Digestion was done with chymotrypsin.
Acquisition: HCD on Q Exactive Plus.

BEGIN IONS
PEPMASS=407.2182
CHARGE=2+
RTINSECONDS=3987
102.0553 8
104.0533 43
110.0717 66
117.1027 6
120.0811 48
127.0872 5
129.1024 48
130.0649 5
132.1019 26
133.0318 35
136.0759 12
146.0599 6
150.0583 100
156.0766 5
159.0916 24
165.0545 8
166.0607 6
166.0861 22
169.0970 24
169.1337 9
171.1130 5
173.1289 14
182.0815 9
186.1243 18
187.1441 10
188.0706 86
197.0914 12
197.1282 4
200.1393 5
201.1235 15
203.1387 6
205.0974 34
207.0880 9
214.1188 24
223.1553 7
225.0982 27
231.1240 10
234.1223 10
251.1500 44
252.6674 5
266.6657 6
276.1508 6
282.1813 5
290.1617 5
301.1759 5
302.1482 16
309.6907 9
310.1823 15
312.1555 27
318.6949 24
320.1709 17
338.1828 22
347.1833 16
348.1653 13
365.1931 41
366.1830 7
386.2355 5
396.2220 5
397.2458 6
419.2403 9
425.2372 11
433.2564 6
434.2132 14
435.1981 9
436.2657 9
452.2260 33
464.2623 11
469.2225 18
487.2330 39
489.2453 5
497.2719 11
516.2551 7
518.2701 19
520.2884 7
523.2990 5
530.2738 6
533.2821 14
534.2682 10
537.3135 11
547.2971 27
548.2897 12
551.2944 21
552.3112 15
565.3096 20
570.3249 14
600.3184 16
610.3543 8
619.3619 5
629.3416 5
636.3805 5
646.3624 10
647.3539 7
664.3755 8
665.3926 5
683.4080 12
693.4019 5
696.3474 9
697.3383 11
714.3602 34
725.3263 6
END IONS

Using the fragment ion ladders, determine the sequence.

Precursor at m/z 407.2182 and 2+, hence neutral mass 812.422 Da.

The y series goes from the C-terminus, and its starting value is water plus a proton (19.018):
y1 150.0583: +131.0405 = M
y(n) 487.2330: +337.1747 = a gap, left open
y(n) 600.3184: +113.0854 = L/I
y(n) 714.3602: +114.0418 = N
From the last y ion to the whole peptide (MH+): 99.07 = V

b-ion ladder, read starting at the N-terminus, from a single proton (1.007):
b2 214.1188: +213.1115 = maybe G + R, or N + V; order not shown
b4 464.2623: +250.1435 = maybe H + L/I; order not shown
b5 551.2944: +87.0321 = S
b6 664.3755: +113.0811 = L/I
What remains between the final b ion and the whole peptide (MH+, less water)? 131.04 = M

Across the two ladders, b 464.2623 to the complement of y 487.2330: 137.06 = H

The peptide comes out as VNLHSLM, calculated mass 812.421 Da. Note that the steps do not separate L from I.

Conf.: 99%
Ion assignments: 104.0533 is immonium M | 110.0717 is immonium H | 150.0583 is y1 | 186.1243 is a2 | 197.0914 is b2-NH3 | 214.1188 is b2 | 276.1508 is b5 2+ | 320.1709 is int(LHS-H2O) | 338.1828 is int(LHS) | 365.1931 is int(NLH) | 436.2657 is a4 | 452.2260 is int(NLHS) | 464.2623 is b4 | 469.2225 is y4-H2O | 487.2330 is y4 | 523.2990 is a5 | 533.2821 is b5-H2O | 534.2682 is b5-NH3 | 551.2944 is b5 | 600.3184 is y5 | 636.3805 is a6 | 646.3624 is b6-H2O | 647.3539 is b6-NH3 | 664.3755 is b6 | 696.3474 is y6-H2O | 697.3383 is y6-NH3 | 714.3602 is y6